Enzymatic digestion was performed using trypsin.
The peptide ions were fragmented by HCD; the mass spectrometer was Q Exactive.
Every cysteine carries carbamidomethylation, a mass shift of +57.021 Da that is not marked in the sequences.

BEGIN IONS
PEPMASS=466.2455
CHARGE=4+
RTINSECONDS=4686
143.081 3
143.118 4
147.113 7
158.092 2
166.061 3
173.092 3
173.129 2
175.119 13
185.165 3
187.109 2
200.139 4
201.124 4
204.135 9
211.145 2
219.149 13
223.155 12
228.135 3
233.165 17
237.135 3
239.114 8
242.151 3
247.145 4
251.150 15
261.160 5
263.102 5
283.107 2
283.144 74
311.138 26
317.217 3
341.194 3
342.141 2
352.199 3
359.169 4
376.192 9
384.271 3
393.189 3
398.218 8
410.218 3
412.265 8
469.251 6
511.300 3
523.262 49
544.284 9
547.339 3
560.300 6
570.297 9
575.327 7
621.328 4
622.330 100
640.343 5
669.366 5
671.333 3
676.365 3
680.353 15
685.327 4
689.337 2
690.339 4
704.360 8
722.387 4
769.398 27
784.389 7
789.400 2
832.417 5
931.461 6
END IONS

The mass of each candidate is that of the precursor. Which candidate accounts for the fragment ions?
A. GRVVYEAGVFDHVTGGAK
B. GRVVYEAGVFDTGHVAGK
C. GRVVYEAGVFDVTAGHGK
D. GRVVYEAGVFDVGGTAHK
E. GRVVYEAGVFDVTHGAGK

C, which is GRVVYEAGVFDVTAGHGK. Series b and y, matched ions: 9 for A, 11 for B, 14 for C, 10 for D and 12 for E.

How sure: 99%
Fragment ions: y1 = 147.113; y2-NH3 = 187.109; y2 = 204.135; y3 = 341.194; a4 = 384.271; y4 = 398.218; b4 = 412.265; y5 = 469.251; y11++ = 544.284; y6 = 570.297; b5 = 575.327; y7 = 669.366; b6 = 704.360; y8 = 784.389; b8 = 832.417; y9 = 931.461